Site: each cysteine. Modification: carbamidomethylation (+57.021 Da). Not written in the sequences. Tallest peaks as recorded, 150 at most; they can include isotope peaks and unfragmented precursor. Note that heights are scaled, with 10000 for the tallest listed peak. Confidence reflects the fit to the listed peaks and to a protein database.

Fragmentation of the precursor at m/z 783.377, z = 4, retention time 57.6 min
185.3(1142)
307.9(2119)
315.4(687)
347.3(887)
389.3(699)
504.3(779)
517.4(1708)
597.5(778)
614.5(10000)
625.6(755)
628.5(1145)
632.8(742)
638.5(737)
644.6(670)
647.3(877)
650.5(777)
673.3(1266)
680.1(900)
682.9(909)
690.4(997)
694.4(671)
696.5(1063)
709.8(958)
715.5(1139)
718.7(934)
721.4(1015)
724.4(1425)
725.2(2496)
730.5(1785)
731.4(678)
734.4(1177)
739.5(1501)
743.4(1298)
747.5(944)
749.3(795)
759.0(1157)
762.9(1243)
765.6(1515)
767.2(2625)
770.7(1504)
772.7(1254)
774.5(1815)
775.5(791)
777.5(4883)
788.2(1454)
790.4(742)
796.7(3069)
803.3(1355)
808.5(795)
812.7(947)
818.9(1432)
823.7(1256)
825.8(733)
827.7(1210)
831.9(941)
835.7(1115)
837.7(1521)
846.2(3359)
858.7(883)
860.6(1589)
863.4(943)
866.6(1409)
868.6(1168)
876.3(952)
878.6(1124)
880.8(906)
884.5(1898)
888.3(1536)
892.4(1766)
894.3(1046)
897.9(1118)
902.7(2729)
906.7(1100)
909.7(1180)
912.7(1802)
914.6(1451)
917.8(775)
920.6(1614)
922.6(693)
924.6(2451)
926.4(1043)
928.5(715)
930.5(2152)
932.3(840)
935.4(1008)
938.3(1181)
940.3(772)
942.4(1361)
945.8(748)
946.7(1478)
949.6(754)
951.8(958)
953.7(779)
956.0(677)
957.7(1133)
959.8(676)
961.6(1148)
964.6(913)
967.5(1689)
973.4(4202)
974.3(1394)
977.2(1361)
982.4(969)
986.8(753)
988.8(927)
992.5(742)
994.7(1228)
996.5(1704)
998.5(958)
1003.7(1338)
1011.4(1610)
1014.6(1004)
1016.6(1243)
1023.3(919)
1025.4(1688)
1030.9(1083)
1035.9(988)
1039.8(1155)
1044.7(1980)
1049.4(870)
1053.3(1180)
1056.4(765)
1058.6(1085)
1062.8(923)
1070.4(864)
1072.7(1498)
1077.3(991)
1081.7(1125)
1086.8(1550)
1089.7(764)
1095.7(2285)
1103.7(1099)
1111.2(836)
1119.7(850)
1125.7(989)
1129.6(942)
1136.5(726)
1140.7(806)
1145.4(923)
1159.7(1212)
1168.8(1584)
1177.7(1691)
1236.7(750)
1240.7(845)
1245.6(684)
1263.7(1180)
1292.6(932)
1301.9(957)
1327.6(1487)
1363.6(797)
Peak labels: 347.3 (y3 +GDR), 517.4 (y5 +GI), 614.5 (y6 +P), 777.5 (y7 +Y), 924.6 (y8 +M[Oxidation]), 1240.7 (y12), 1327.6 (y13 +S), 770.7 (y15++ +VL), 827.7 (y16++ +N), 389.3 (b3 +CDI), 504.3 (b4 +D), 1016.6 (b8), 1129.6 (b9 +L), 1292.6 (b10 +Y), 739.5 (b12++ +AN), 796.7 (b13++ +N), 846.2 (b14++ +V), 902.7 (b15++ +L), 1177.7 (b21++), 597.5 (y6-NH3), 884.5 (y17++ or b7-NH3)
Potential peptides:
1) CDIDIRKDLYANNVLSGGTTM[Oxidation]YPGIGDR - 99%
Chemical formula: C132H212N38O46S2
Cleavages seen: 15 of 27
Protein match: Actin, aortic smooth muscle-like (LOC110073536, A0A6J0SU20)
Position in protein: 287-314
Organism: Pogona vitticeps
Precursor neutral mass: 3129.479 Da

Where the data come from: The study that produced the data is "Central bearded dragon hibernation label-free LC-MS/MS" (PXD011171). The specimen is from Pogona vitticeps. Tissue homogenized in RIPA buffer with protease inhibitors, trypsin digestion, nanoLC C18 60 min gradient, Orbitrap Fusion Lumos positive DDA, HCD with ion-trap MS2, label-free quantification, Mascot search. Digestion protease: trypsin. MS instrument: Orbitrap Fusion Lumos. Fragments were measured at unit resolution, so match them within 0.5 m/z.